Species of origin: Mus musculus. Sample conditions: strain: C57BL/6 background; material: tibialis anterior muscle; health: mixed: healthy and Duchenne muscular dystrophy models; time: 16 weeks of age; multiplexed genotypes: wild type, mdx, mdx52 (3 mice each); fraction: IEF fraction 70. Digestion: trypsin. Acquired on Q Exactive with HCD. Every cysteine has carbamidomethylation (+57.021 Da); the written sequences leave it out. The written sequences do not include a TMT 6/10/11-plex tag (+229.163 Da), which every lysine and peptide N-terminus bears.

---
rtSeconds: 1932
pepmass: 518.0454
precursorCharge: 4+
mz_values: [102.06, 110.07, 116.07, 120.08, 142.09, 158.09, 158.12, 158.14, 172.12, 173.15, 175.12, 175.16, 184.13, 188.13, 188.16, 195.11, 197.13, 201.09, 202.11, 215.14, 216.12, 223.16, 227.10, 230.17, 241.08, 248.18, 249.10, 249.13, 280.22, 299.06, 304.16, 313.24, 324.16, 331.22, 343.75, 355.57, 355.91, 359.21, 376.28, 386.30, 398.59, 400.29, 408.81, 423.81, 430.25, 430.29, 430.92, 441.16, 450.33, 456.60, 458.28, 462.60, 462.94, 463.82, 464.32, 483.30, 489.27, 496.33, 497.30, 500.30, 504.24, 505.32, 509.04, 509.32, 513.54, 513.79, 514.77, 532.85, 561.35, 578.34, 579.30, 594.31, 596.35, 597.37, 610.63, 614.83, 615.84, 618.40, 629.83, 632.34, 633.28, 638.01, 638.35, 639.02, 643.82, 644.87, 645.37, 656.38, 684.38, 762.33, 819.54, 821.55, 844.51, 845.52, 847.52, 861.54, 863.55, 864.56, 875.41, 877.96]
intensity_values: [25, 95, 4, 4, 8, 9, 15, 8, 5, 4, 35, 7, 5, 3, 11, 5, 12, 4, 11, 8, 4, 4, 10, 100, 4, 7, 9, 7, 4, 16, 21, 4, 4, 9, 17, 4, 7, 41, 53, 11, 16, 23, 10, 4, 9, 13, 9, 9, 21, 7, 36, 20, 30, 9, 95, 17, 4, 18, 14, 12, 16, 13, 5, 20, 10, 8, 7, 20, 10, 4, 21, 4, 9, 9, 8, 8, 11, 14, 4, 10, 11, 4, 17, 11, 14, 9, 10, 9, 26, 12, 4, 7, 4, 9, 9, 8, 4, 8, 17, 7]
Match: EVPEPPPEPPKK with a calcium ion in place of two protons (+37.947 Da) (unlocalised), high, 90%
From protein: Ryanodine receptor 1 (Ryr1, E9PZQ0) | Measured neutral mass: 2068.152 Da
Peaks accounted for: 376.28 (y1), 464.32 (y4++), 596.35 (y6++), 644.87 (y7++), 430.25 (y7+++), 462.60 (y8+++), 359.21 (b1), 458.28 (b2), 684.38 (b4), 331.22 (a1), 430.29 (a2), 656.38 (a4), 513.54 (precursor-H2O++++), 513.79 (precursor-NH3++++), 324.16 (int. PEP), 102.06 (imm E), 230.17 (tag ion), 462.94 (y8+++ isotope), 645.37 (y7++ isotope)